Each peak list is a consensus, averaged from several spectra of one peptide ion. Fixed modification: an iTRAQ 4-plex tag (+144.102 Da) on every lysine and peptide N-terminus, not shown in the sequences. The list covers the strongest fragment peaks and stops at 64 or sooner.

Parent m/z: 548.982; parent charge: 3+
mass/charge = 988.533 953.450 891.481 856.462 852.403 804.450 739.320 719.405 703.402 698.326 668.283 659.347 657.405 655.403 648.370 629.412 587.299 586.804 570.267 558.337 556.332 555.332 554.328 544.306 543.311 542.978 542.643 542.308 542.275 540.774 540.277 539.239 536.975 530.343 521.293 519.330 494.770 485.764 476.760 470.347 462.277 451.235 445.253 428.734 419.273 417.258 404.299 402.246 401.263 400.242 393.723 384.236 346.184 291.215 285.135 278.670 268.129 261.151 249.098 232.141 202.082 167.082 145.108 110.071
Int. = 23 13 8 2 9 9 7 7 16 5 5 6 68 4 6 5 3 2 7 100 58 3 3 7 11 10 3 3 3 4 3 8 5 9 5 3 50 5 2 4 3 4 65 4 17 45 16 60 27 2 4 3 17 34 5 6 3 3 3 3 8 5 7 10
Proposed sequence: SNVLVPSTFHQK - confident
Share of listed intensity explained: 81% | Bonds covered: 11 of 11
Fragment matches:
m/z 291.215: y1 +K
m/z 419.273: y2 +Q
m/z 556.332: y3 +H
m/z 278.670: y3++
m/z 703.402: y4 +F
m/z 804.450: y5 +T
m/z 891.481: y6 +S
m/z 988.533: y7 +P
m/z 494.770: y7++
m/z 544.306: y8++ +V
m/z 232.141: b1 +S
m/z 346.184: b2 +N
m/z 445.253: b3 +V
m/z 558.337: b4 +L
m/z 657.405: b5 +V
m/z 401.263: y2-H2O
m/z 402.246: y2-NH3
m/z 393.723: y5-H2O++
m/z 485.764: y7-H2O++
m/z 417.258: a3
m/z 530.343: a4
m/z 629.412: a5
m/z 542.978: parent-H2O+++
m/z 543.311: parent-NH3+++
m/z 285.135: int. FH
m/z 570.267: int. PSTFH
m/z 698.326: int. PSTFHQ
m/z 110.071: imm H
m/z 145.108: intact tag

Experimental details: Source species: Plasmodium falciparum. Fragmentation | HCD.